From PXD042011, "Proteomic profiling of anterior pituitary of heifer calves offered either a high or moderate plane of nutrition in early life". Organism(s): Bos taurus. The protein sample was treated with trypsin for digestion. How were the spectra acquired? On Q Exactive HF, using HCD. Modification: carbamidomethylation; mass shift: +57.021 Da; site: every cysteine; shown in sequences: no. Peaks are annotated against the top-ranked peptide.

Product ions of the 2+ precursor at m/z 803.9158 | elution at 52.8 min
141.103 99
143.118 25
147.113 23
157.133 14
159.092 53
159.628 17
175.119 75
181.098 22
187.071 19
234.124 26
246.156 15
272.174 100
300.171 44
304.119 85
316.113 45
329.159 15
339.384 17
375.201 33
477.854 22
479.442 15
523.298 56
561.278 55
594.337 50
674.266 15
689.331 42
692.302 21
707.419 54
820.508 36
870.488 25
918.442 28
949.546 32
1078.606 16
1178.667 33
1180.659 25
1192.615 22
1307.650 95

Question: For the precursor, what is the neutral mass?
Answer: 1605.817 Da, calculated as (m/z − 1.00728) × 2.

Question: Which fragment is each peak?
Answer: 175.119 (y1), 523.298 (y4), 594.337 (y5), 707.419 (y6), 820.508 (y7), 949.546 (y8), 1307.650 (y11), 300.171 (b2), 272.174 (a2), 159.092 (W immonium)

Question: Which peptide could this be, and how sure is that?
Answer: IWDNEEILAGYKR (prob. 0.99)